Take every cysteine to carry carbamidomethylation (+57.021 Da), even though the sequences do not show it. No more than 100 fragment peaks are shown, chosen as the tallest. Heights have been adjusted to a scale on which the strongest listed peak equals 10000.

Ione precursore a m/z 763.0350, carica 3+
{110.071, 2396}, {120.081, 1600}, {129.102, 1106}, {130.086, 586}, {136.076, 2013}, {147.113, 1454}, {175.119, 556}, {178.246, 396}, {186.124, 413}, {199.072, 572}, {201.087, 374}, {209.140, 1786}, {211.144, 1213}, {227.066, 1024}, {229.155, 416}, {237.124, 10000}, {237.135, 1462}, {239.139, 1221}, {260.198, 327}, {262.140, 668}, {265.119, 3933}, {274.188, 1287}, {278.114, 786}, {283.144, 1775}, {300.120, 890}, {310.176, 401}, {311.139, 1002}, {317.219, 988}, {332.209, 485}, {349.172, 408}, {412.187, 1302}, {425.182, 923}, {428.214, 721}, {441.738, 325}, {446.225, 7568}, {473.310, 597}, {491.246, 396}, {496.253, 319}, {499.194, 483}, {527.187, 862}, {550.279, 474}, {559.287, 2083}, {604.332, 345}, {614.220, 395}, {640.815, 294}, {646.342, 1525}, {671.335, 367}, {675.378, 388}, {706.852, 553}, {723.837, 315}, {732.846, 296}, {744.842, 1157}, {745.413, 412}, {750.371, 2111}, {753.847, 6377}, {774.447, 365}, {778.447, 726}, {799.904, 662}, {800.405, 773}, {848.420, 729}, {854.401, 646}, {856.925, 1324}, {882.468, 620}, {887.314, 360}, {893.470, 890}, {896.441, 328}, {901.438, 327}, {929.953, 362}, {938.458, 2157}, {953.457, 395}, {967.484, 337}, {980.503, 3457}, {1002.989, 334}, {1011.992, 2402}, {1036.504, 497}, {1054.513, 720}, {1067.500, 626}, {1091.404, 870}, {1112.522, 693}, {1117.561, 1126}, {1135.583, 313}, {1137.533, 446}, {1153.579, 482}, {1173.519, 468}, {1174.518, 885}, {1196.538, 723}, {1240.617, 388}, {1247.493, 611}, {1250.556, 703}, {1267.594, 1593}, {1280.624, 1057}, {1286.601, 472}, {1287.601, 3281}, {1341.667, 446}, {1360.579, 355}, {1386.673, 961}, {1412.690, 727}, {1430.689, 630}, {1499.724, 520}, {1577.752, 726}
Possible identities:
* TYFYNVSATKDDHVSIPSDK (confidence 99%)
Formula: C102H151N25O35 | Mass error: +1.2 ppm | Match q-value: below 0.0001 | Order taken from the database: T1-Y2, S15-I16
Marked peaks: 147.113 = y1, 262.140 = y2, 349.172 = y3, 446.225 = y4, 646.342 = y6, 745.413 = y7, 882.468 = y8, 441.738 = y8^2, 1112.522 = y10, 1240.617 = y11, 1341.667 = y12, 671.335 = y12^2, 1412.690 = y13, 706.852 = y13^2, 1499.724 = y14, 750.371 = y14^2, 799.904 = y15^2, 856.925 = y16^2, 938.458 = y17^2, 1011.992 = y18^2, 265.119 = b2, 412.187 = b3, 129.102 = y1-18, 130.086 = y1-17, 428.214 = y4-18, 848.420 = y16-17^2, 1002.989 = y18-18^2, 237.124 = a2, 209.140 = int HV-28, 211.144 = int IP, 237.135 = int HV, 278.114 = int YN, 283.144 = int YF-28, 300.120 = int PSD, 311.139 = int YF, 425.182 = int FYN, 110.071 = imm(H), 120.081 = imm(F), 136.076 = imm(Y), 800.405 = y15^2 13C

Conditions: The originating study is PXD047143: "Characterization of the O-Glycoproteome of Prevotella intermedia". Sample: Prevotella intermedia ATCC 25611 = DSM 20706. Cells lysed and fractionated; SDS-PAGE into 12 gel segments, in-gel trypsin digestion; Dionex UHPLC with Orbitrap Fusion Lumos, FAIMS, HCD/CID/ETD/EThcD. Experimental condition: strain: ATCC 25611. The peptides result from digestion with trypsin. Spectra were acquired on Orbitrap Fusion Lumos.